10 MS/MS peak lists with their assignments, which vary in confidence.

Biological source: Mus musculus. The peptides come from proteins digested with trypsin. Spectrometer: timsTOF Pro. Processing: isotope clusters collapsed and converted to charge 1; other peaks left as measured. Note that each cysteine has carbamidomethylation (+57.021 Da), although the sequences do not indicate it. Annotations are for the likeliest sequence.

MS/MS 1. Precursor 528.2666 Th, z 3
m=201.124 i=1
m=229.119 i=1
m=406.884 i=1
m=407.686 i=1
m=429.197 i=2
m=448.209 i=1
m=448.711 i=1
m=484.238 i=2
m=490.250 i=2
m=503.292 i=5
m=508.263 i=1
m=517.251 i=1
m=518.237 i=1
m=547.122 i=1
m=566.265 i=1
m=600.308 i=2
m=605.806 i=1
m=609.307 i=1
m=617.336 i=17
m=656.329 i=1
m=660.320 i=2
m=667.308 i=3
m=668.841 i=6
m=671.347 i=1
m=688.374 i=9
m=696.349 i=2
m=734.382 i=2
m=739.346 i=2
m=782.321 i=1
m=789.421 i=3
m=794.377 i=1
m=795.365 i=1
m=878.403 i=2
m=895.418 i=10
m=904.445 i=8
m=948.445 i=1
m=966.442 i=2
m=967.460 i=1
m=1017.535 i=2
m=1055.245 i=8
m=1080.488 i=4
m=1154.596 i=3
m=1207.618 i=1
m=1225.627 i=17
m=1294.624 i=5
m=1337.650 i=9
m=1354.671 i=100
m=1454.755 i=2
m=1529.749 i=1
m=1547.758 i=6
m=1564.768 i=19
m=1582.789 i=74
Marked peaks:
- 1354.671: y11
- 1582.789: precursor
- 617.336: y4
- 1225.627: y10
- 895.418: b8
- 1337.650: y11-NH3
- 688.374: y5
- 904.445: y7
- 668.841: y11-H2O^2
- 1294.624: b11
- 503.292: y3
- 1080.488: b10
- 1154.596: y9
- 789.421: y6
- 734.382: y12^2
- 966.442: b9
- 600.308: y4-NH3
- 429.197: b4
- 1017.535: y8
- 201.124: a2
- 229.119: b2
- 448.711: b8^2 13C
- 794.377: b7
- 448.209: b8^2
- 1207.618: y10-H2O
- 948.445: b9-H2O
- 566.265: b5
- 671.347: y5-NH3
Likeliest peptide: DLEAHIDTANK[hydroxyisobutyryl]NR (90%)
Modifications: hydroxyisobutyrylation on K11; Monoisotopic mass: 1581.7747 Da; Matched intensity: 82%

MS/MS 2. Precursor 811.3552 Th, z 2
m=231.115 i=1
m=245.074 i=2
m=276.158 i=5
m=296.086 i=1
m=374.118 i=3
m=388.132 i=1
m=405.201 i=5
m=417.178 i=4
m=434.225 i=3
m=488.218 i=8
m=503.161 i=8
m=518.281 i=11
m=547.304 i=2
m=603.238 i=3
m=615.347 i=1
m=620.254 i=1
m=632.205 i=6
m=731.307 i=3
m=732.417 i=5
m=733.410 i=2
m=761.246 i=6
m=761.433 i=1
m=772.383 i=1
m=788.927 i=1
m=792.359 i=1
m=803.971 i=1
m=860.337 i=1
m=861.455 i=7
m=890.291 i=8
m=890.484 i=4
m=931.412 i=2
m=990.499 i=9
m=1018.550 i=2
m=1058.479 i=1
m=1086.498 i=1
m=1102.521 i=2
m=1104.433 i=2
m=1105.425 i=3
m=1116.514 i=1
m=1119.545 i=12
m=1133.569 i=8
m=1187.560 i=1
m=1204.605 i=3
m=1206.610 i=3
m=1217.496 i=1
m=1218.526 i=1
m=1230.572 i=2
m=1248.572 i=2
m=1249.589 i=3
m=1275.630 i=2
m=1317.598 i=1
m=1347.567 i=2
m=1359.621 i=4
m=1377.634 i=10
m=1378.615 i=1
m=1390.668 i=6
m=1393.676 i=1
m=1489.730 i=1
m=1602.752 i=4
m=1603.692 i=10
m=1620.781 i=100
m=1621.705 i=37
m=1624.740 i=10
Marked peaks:
- 1621.705: precursor
- 1119.545: y8
- 518.281: y4
- 1377.634: y10
- 990.499: y7
- 890.291: b7
- 503.161: b4
- 861.455: y6
- 761.246: b6
- 632.205: b5
- 276.158: y2
- 405.201: y3
- 732.417: y5
- 1359.621: y10-H2O
- 374.118: b3
- 1104.433: b8
- 245.074: b2
- 1248.572: y9
- 1230.572: y9-H2O
- 1102.521: y8-NH3
- 388.132: internal-EEE
- 1217.496: b9
Likeliest peptide: DEEEEEEK[hydroxyisobutyryl]LEEK (90%)
Modifications: hydroxyisobutyrylation on K8; Monoisotopic mass: 1620.6890 Da; Matched intensity: 42%

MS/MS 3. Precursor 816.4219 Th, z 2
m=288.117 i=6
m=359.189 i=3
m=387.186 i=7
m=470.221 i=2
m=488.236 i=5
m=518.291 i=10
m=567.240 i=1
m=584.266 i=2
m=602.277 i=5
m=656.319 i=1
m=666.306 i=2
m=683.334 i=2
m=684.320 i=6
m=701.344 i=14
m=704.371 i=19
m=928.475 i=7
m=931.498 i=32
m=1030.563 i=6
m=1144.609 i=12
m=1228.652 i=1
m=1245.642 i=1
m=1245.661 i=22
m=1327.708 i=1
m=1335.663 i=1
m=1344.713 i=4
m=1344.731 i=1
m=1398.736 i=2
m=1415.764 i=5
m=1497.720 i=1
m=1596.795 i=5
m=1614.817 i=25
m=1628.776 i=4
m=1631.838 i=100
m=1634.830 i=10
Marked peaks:
- 1631.838: precursor
- 931.498: y6
- 1245.661: y9
- 704.371: y4
- 701.344: b7
- 1144.609: y8
- 518.291: y3
- 387.186: b4
- 928.475: b9
- 288.117: b3
- 1030.563: y7
- 684.320: b7-NH3
- 1415.764: y11
- 602.277: b6
- 488.236: b5
- 359.189: a4
- 1398.736: y11-NH3
- 683.334: b7-H2O
- 584.266: b6-H2O
- 470.221: b5-H2O
- 1344.731: y10
- 1327.708: y10-NH3
Likeliest peptide: TDAVTNVNLWEK[hydroxyisobutyryl]R (90%)
Modifications: hydroxyisobutyrylation on K12; Monoisotopic mass: 1630.8315 Da; Matched intensity: 82%

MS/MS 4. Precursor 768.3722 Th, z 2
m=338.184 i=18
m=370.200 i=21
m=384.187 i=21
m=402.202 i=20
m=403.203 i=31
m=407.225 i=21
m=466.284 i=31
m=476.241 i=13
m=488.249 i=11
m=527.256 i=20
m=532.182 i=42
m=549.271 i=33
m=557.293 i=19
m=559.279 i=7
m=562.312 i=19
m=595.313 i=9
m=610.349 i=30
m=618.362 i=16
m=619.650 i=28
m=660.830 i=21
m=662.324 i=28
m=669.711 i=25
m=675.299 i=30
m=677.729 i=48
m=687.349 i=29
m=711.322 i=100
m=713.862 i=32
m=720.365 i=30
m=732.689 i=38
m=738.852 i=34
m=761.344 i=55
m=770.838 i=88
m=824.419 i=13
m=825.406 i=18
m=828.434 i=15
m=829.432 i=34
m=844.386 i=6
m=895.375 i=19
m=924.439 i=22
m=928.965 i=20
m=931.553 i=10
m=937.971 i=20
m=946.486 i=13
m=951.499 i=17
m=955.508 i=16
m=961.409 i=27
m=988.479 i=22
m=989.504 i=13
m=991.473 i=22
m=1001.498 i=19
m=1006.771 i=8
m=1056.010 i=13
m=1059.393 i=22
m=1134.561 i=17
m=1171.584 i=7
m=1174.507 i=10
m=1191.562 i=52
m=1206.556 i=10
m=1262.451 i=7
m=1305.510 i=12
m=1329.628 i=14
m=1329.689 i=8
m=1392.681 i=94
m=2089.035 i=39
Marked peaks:
- 711.322: y6
- 1191.562: y10
- 549.271: b5
- 687.349: y11-H2O^2
- 988.479: b8
- 384.187: b4-H2O
- 402.202: b4
- 825.406: b7
- 1134.561: y9
- 824.419: y7
Likeliest peptide: SGK[Lactyl]GFYIYQEGSK (50%); none of these (50%)

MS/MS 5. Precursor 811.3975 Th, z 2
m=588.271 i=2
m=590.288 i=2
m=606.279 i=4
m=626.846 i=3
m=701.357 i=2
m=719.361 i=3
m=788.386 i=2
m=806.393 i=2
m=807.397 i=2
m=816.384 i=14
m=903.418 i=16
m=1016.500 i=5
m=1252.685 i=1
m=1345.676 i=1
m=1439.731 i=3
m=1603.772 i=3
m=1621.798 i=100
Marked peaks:
- 903.418: y8
- 816.384: y7
- 1016.500: y9
- 606.279: b4
- 719.361: b5
- 588.271: b4-H2O
- 788.386: b6-H2O
- 701.357: b5-H2O
- 806.393: b6
- 590.288: y5
Likeliest peptide: EFDK[hydroxyisobutyryl]LSPEESQAR (40%); none of these (60%)

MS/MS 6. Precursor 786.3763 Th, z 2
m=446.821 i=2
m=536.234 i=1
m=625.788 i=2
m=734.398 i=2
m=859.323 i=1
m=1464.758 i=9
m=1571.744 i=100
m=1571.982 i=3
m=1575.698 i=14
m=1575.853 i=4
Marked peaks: -
Likeliest peptide: no peptide assigned

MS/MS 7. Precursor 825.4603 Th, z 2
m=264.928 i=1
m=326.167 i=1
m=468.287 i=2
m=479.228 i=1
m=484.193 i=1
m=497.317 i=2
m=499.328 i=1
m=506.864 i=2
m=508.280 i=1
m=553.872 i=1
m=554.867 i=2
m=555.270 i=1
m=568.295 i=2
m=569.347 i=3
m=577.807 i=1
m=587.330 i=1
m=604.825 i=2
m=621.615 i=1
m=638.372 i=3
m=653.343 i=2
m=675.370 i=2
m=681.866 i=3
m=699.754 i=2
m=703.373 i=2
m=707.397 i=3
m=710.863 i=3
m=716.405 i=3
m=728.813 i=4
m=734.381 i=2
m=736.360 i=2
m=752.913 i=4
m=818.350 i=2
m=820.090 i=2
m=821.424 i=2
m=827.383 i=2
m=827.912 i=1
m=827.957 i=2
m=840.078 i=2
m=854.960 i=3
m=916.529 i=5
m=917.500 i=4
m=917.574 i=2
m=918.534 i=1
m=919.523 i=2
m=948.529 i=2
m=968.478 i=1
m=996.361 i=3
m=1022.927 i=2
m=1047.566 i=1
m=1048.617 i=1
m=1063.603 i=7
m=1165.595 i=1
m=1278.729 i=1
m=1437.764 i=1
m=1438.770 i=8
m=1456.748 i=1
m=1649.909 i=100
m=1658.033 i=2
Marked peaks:
- 1649.909: precursor
- 1063.603: y9
- 916.529: y8
- 716.405: y6
- 569.347: y5
- 710.863: y11-NH3^2
- 734.381: b5
- 468.287: y4
- 675.370: b11-NH3^2
- 821.424: b6
- 587.330: b4
- 1437.764: y11
- 1165.595: b9-NH3
Likeliest peptide: VLCK[hydroxyisobutyryl]FSLFTAIHK (40%); none of these (60%)

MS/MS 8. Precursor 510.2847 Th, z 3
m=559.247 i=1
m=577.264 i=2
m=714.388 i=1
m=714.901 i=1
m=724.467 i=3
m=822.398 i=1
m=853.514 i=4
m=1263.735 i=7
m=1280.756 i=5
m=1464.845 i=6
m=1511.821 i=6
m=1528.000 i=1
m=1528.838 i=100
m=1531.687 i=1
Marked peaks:
- 1528.838: precursor
- 1263.735: y10-NH3
- 1280.756: y10
- 853.514: y6
- 724.467: y5
- 577.264: b5
- 559.247: b5-H2O
- 714.388: y11^2
Likeliest peptide: TM[Oxidation]QTVVEK[hydroxyisobutyryl]LLHK (40%); none of these (60%)

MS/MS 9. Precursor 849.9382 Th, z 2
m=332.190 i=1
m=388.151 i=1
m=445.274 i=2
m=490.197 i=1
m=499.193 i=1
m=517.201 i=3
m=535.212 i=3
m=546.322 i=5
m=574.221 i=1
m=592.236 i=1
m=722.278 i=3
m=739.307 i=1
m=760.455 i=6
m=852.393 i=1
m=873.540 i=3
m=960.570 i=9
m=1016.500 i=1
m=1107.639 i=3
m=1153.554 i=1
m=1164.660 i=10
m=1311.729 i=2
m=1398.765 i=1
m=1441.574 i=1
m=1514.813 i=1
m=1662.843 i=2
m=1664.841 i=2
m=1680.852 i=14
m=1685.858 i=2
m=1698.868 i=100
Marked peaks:
- 1698.868: precursor
- 1164.660: y10
- 960.570: y8
- 760.455: y6
- 546.322: y5
- 722.278: b7-NH3
- 1107.639: y9
- 517.201: b5-H2O
- 535.212: b5
- 873.540: y7
- 445.274: y4
- 1311.729: y11
- 574.221: b6-H2O
- 592.236: b6
- 739.307: b7
- 332.190: y3
- 1153.554: b10
- 388.151: b4
- 1398.765: y12
Likeliest peptide: EGNSFGFSLK[hydroxyisobutyryl]TIQGK (90%)
Modifications: hydroxyisobutyrylation on K10; Monoisotopic mass: 1697.8624 Da; Matched intensity: 86%

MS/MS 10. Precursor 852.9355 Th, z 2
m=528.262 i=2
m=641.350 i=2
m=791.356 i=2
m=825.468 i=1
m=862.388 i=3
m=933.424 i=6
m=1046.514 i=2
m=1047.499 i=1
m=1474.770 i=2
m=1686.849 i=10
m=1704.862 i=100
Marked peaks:
- 1704.862: precursor
- 933.424: y10
- 862.388: y9
- 1474.770: y14
- 791.356: y8
- 1046.514: y11
- 528.262: b4-H2O
- 641.350: b5-H2O
- 825.468: b7-H2O
Likeliest peptide: ETK[hydroxyisobutyryl]TLLAAGDKDGDGK (40%); none of these (60%)